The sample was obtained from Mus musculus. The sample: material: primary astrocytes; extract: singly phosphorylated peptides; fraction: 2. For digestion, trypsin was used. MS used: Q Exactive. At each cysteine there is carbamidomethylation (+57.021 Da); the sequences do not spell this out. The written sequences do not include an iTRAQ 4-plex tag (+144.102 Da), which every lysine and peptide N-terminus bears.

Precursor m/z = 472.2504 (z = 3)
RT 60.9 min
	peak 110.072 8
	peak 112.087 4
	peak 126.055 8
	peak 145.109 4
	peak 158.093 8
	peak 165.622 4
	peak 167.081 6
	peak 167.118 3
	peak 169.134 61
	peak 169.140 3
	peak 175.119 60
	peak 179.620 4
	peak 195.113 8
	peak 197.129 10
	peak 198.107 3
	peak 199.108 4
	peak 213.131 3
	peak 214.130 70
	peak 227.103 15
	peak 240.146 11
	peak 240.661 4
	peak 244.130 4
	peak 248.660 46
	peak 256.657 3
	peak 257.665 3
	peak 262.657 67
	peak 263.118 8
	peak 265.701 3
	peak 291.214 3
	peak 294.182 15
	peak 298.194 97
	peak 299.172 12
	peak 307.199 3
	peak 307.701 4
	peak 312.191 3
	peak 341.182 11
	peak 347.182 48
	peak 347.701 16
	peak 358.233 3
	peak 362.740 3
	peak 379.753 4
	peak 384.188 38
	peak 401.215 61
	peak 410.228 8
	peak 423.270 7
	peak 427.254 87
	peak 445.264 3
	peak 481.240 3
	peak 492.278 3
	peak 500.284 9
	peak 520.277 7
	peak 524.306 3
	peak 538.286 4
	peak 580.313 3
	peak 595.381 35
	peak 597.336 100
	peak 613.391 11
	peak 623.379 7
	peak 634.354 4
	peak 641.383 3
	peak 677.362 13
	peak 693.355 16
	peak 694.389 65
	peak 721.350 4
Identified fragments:
175.119  y(1) +R
401.215  y(3) +PE
500.284  y(4) +V
597.336  y(5) +P
299.172  y(5)^2
694.389  y(6) +P
347.701  y(6)^2
358.233  b(2) +RG
179.620  b(2)^2
263.118  b(3)^2 +S(+79.97)
721.350  b(5) +PV
158.093  y(1)-17
384.188  y(3)-17
580.313  y(5)-17
677.362  y(6)-17
427.254  b(3)-98
214.130  b(3)-98^2
524.306  b(4)-98
262.657  b(4)-98^2
623.379  b(5)-98
312.191  b(5)-98^2
693.355  a(5)
167.118  int PP-28
169.134  int PV-28
195.113  int PP
197.129  int PV
199.108  int PE-28
227.103  int PE
294.182  int PVP
520.277  int PPVPE
112.087  immonium R-17
145.109  intact tag
Proposed sequence: RGS(+79.97)PVPPVPER - very strong, 99%
Formula: C56[13C]3H100N18[15N]O19P | Theoretical neutral mass: 1413.7251 Da | Mass error: +3.0 ppm | Cleavages seen: 7 of 10 | Protein match: Protein FAM83H (Fam83h, Q148V8) | Precursor neutral mass: 1413.729 Da | Order not shown by the fragments: R1-G2, P4-V5, P9-E10